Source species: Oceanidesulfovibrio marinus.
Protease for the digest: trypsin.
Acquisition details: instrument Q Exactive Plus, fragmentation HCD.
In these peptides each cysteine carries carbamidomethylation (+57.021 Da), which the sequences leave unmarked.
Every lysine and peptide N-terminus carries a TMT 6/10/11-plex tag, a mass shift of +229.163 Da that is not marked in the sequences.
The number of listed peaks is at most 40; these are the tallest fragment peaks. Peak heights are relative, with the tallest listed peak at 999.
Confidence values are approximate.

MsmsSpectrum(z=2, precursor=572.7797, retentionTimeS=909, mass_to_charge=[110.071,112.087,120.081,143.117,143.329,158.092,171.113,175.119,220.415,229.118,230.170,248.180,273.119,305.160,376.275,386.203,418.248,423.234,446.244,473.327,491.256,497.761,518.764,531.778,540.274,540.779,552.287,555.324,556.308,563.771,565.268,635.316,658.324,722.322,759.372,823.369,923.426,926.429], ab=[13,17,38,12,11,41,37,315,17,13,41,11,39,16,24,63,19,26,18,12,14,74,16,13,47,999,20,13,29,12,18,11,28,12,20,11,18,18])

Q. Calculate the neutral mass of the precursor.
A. The calculation (m/z − 1.00728) × 2 returns 1143.545 Da.

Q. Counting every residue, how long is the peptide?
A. Number of residues: 7.

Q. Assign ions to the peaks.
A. {"175.119": "y1", "423.234": "y3", "446.244": "b2", "722.322": "b4", "823.369": "b5", "158.092": "y1-NH3", "305.160": "y2-NH3", "635.316": "y5-CH4SO", "658.324": "b4-CH4SO", "759.372": "b5-CH4SO", "418.248": "a2", "540.779": "precursor-CH4SO^2", "563.771": "precursor-H2O^2", "112.087": "R-NH3 immonium", "120.081": "F immonium", "230.170": "tag ion"}

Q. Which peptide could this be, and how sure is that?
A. SEM[Oxidation]ETFR 99%